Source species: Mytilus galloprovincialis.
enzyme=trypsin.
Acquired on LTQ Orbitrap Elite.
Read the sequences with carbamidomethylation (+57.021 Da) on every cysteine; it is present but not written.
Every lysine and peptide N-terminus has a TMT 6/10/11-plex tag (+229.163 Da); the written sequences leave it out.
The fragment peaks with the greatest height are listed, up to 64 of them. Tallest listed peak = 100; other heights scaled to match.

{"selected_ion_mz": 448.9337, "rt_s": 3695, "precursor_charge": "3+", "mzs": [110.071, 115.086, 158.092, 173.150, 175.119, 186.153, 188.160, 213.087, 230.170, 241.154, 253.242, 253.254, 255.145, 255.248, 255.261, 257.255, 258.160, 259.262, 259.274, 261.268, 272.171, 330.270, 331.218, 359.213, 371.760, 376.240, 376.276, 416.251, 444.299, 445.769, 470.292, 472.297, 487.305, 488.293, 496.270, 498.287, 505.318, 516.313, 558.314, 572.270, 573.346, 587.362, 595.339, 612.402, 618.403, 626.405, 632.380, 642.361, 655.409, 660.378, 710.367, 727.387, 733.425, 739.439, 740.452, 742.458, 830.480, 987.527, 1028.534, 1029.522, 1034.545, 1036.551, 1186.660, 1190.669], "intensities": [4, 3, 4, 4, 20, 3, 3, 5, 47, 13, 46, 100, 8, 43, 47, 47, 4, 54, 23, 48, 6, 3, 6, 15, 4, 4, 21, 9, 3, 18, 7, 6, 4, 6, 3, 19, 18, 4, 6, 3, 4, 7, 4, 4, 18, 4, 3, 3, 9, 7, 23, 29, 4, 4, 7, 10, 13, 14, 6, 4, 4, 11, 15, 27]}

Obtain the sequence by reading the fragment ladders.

The neutral mass of the precursor (m/z 448.9337, 3+) is 1343.779 Da.

Starting from water plus a proton (19.018), the y series reads from the C-terminus:
y1 376.276: +357.258 = K(+229.16)
y2 505.318: +129.042 = E
y3 618.403: +113.085 = L/I
y4 733.425: +115.022 = D
y5 830.480: +97.055 = P
MH+ minus the last y ion: 514.31 = perhaps E + R, or V + W, after taking off the terminal +229.16 (order unknown)

We read the b series from the N-terminus, starting from a proton (1.007):
b1 359.213: +358.206 = E with the terminal +229.16
b 727.387: +368.174 = an unread stretch
Taking water and the last b ion from MH+ leaves 599.39 = an unread stretch

Given the precursor mass, the b ion at 359.213 and the y ion at 830.480 break bonds that are 156.10 apart: R

The matching peptide is ERPDLEK; 1343.781 Da is its calculated mass. Note that the steps do not separate L from I.

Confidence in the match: 99%
Fragment annotation: 230.17 (intact tag) | 727.39 (b4) | 710.37 (b4-NH3) | 376.28 (y1) | 498.29 (b2-NH3) | 505.32 (y2) | 618.40 (y3) | 359.21 (b1) | 830.48 (y5) | 331.22 (a1) | 488.29 (y2-NH3) | 733.43 (y4) | 258.16 (b2²⁺) | 487.31 (y2-H2O) | 595.34 (b3-NH3)